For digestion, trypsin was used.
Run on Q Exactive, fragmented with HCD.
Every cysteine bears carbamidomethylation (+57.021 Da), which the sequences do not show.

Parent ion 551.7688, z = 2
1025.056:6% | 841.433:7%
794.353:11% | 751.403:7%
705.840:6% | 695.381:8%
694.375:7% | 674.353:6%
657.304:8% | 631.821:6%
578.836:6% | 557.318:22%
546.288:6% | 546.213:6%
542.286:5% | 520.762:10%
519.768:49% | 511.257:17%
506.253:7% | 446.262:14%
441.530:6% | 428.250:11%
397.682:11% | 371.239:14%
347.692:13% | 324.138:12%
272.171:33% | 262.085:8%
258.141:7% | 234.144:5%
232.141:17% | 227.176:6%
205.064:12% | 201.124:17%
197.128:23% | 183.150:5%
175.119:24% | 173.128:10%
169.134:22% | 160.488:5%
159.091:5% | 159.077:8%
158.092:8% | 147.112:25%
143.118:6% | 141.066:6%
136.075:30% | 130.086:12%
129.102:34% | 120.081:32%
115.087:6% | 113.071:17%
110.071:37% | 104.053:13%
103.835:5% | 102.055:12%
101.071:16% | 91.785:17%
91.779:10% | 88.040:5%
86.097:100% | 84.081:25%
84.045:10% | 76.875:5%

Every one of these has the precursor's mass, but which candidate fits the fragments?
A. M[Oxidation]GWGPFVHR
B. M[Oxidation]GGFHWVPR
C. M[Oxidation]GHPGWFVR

B: M[Oxidation]GGFHWVPR. b and y ion matches: 2 for A, 9 for B and 2 for C.

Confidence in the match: 99%
Fragment assignments:
m/z 104.053: imm(M)
m/z 110.071: imm(H)
m/z 120.081: imm(F)
m/z 141.066: b2-CH4SO
m/z 158.092: y1-NH3
m/z 159.091: imm(W)
m/z 175.119: y1
m/z 205.064: b2
m/z 262.085: b3
m/z 272.171: y2
m/z 347.692: y5^2+
m/z 371.239: y3
m/z 519.768: precursor-CH4SO^2+
m/z 546.213: b5
m/z 557.318: y4
m/z 694.375: y5